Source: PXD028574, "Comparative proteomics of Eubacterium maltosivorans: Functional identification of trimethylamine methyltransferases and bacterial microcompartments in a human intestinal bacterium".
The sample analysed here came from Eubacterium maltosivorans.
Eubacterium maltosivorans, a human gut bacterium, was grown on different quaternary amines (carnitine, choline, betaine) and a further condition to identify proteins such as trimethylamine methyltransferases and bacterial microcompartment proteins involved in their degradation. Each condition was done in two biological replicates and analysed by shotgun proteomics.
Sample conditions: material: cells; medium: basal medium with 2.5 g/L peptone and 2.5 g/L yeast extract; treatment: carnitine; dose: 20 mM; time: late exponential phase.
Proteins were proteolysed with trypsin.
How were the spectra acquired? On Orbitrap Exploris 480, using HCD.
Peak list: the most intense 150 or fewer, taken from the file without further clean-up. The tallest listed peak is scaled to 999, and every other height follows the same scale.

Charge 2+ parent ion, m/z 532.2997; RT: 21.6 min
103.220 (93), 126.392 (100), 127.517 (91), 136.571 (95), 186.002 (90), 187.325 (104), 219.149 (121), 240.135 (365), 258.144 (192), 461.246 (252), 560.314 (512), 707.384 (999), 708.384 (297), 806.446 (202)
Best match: GSLVFVTGGAR, probability 0.90
Mods: none; Chemical formula: C47H78N14O14; Mass error: +2.5 ppm; Explained intensity: 80%; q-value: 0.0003; Organism: Eubacterium maltosivorans; Order not shown by the fragments: G1-L3, T7-R11
Peak assignments:
y5	461.246
y6	560.314
y7	707.384
y8	806.446
b3	258.144
b3-H2O	240.135
y7 M+1	708.384